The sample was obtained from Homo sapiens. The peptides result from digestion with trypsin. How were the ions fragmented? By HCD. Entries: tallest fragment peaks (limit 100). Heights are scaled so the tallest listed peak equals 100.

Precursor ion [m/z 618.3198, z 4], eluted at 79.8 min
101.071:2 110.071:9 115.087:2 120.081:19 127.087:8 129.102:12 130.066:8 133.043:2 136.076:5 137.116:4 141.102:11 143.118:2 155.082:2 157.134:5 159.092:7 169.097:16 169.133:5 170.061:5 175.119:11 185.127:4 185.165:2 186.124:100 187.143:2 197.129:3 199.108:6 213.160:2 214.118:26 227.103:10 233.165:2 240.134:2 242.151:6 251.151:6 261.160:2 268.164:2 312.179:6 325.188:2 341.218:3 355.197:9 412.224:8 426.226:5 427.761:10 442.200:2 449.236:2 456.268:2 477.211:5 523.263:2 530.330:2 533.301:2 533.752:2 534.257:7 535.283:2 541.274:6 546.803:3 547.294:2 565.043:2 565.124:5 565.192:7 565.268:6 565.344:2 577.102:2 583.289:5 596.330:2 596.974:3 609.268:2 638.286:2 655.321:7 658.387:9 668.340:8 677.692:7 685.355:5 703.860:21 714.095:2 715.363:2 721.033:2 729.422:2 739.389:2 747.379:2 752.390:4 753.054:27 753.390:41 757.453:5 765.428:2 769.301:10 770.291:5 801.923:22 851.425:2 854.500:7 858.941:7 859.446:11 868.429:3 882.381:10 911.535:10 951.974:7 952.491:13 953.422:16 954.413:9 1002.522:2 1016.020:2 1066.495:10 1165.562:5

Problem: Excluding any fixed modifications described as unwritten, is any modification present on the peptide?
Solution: Yes, the peptide has carbamidomethylation on C17 and carbamidomethylation on C18.

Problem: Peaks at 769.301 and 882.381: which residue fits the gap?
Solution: The step is 113.080; leucine or isoleucine (L/I) has residue mass 113.084 and matches it.

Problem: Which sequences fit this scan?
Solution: NVPEKWNPVAGIVIALC[Carbamidomethyl]C[Carbamidomethyl]HHR
Estimated probability: 0.99

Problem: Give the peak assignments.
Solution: [(175.119, "y1"), (312.179, "y2"), (449.236, "y3"), (609.268, "y4"), (769.301, "y5"), (882.381, "y6"), (953.422, "y7"), (477.211, "y7++"), (1066.495, "y8"), (533.752, "y8++"), (1165.562, "y9"), (583.289, "y9++"), (668.340, "y11++"), (703.860, "y12++"), (753.390, "y13++"), (801.923, "y14++"), (858.941, "y15++"), (951.974, "y16++"), (1016.020, "y17++"), (677.692, "y17+++"), (753.054, "y19+++"), (565.043, "y19++++"), (214.118, "b2"), (868.429, "b7"), (1002.522, "b18-H2O++"), (186.124, "a2"), (157.134, "internal-IA-CO"), (169.133, "internal-VP-CO"), (185.127, "internal-IA"), (185.165, "internal-IV-CO"), (197.129, "internal-VP"), (199.108, "internal-PE-CO"), (213.160, "internal-IV"), (227.103, "internal-PE"), (242.151, "internal-AGI"), (268.164, "internal-PVA"), (325.188, "internal-PVAG"), (341.218, "internal-VAGI"), (355.197, "internal-PEK"), (541.274, "internal-PEKW"), (655.321, "internal-PEKWN"), (110.071, "imm(H)"), (133.043, "imm(C(cam))"), (159.092, "imm(W)"), (859.446, "y15++ iso1")]